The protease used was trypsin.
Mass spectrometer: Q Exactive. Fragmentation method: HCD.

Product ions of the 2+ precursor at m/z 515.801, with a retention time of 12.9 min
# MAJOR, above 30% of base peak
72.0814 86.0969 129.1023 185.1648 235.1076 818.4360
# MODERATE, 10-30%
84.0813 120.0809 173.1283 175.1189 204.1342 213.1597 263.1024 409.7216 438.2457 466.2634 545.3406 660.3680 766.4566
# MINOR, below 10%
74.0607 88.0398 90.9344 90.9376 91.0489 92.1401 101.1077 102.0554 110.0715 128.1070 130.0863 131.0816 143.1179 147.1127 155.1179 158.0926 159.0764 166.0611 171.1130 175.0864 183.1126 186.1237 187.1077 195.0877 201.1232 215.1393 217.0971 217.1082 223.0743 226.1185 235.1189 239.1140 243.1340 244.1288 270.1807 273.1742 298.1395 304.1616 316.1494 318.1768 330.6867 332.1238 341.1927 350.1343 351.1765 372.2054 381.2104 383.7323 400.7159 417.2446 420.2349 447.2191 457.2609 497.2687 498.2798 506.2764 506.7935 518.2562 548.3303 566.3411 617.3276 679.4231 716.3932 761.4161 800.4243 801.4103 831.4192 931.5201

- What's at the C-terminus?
  R, arginine.

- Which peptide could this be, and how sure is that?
  VIGTDKIER
Estimated confidence: confident

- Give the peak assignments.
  {"72.0814": "immonium V", "74.0607": "immonium T", "84.0813": "immonium K-NH3", "86.0969": "immonium L/I", "88.0398": "immonium D", "101.1077": "immonium K", "102.0554": "immonium E", "131.0816": "internal-GT-CO", "143.1179": "internal-IG-CO", "158.0926": "y1-NH3", "159.0764": "internal-GT", "171.1130": "internal-IG", "175.1189": "y1", "185.1648": "a2", "213.1597": "b2", "215.1393": "internal-IE-CO", "243.1340": "internal-IE", "244.1288": "internal-DK", "270.1807": "b3", "273.1742": "y4(2+)", "304.1616": "y2", "330.6867": "y5(2+)", "372.2054": "y6-H2O(2+)", "381.2104": "y6(2+)", "400.7159": "y7-H2O(2+)", "409.7216": "y7(2+)", "417.2446": "y3", "457.2609": "y8-H2O(2+)", "466.2634": "y8(2+)", "506.7935": "parent-H2O(2+)", "545.3406": "y4", "660.3680": "y5", "761.4161": "y6", "800.4243": "y7-H2O", "801.4103": "y7-NH3", "818.4360": "y7", "931.5201": "y8"}